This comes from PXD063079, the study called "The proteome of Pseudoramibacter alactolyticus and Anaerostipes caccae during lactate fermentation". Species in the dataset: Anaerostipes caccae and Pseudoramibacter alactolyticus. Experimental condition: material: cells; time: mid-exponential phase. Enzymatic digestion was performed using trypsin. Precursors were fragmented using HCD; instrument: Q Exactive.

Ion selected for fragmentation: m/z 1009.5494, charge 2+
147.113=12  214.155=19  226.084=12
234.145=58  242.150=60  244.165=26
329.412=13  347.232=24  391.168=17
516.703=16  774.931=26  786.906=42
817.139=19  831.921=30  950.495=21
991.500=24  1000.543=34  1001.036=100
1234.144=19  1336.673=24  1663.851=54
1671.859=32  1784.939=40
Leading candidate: QLIDVIGDRDFSVNVISK (very likely)
Mods: none | Formula: C89H148N24O29 | Mass error: -0.1 ppm | From protein: Glucose-6-phosphate isomerase (pgi, B0MH85) | Species: Anaerostipes caccae | Precursor neutral mass: 2017.084 Da | Residues whose order the peaks leave open: Q1-L2, V5-I6, G7-N14
Interpreted peaks: 147.11 y1+ | 214.16 a2+ | 234.15 y2+ | 242.15 b2+ | 347.23 y3+ | 774.93 y14++ | 786.91 b14++ | 991.50 y9-NH3+ | 1000.54 p-H2O++ | 1001.04 p-NH3++ | 1336.67 y12+ | 1663.85 y15+ | 1671.86 b15+ | 1784.94 b16+